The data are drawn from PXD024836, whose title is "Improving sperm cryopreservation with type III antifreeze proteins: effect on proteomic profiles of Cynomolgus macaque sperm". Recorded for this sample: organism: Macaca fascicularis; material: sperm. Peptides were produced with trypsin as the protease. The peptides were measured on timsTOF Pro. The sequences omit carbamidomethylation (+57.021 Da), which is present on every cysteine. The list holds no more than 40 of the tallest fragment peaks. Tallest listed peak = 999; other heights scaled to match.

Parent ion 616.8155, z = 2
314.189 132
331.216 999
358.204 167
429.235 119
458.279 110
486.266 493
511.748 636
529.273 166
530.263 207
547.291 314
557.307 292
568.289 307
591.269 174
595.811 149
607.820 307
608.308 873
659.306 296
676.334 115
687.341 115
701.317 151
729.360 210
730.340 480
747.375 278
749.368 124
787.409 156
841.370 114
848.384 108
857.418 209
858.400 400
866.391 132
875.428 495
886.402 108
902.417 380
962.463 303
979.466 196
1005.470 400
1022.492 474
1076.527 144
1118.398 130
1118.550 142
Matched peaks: {"y_2": 331.216, "y_4": 547.291, "y_5": 676.334, "y_6": 747.375, "y_7": 875.428, "y_8": 1022.492, "y_8++": 511.748, "y_9++": 568.289, "b_3": 358.204, "b_4": 486.266, "b_5": 557.307, "b_7": 787.409, "b_8": 902.417, "y_2-NH3": 314.189, "y_4-H2O": 529.273, "y_4-NH3": 530.263, "y_5-NH3": 659.306, "y_6-H2O": 729.360, "y_6-NH3": 730.340, "y_7-H2O": 857.418, "y_7-NH3": 858.400, "y_8-NH3": 1005.470, "y_9-NH3": 1118.550, "precursor-H2O++": 607.820, "precursor-NH3++": 608.308}
Leading candidate: PLFQAETDRR
Estimated confidence: 0.99
Other contenders: none
PTMs: none
Molecular formula: C53H85N17O17
Calculated mass: 1231.6309 Da
Share of listed intensity explained: 80%
Measured neutral mass: 1231.616 Da
Specificity: one end was not made by the enzyme